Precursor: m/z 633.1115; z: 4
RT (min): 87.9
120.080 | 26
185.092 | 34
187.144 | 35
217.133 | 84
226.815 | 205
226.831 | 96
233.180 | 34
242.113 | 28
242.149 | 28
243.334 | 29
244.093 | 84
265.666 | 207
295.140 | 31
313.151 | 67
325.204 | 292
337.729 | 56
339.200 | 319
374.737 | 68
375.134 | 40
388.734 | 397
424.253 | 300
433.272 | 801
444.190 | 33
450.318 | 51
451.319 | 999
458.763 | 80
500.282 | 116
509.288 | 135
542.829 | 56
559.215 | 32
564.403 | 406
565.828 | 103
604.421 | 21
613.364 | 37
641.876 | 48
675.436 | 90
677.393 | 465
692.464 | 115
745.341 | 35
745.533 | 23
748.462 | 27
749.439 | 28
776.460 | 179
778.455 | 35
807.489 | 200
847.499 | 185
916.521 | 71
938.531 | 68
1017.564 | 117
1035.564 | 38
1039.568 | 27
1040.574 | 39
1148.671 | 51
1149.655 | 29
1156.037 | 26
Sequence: [TMTpro]-QPFVASTLLGATTMDQLK[TMTpro]
Match confidence: firm, 99%
Formula: C101[13C]14H191N23[15N]4O33S
Theoretical neutral mass: 2528.4169 Da
Precursor error: -0.0 ppm
Intensity explained: 56%
Neutral mass: 2528.417 Da
Order not shown by the fragments: P2-F3, S6-L8, L9-T12
What each peak is: 451.32 is y1, 564.40 is y2, 692.46 is y3, 807.49 is y4, 938.53 is y5, 1039.57 is y6, 433.27 is b1, 677.39 is b3, 776.46 is b4, 847.50 is b5, 1148.67 is b8, 675.44 is y3-NH3, 1040.57 is y17-NH3²⁺, 916.52 is b6-H2O, 1017.56 is b7-H2O, 748.46 is a4, 242.15 is QL internal, 244.09 is DQ internal, 375.13 is MDQ internal, 120.08 is immonium F

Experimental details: Protease: trypsin. For these measurements the instrument was Orbitrap Fusion Lumos.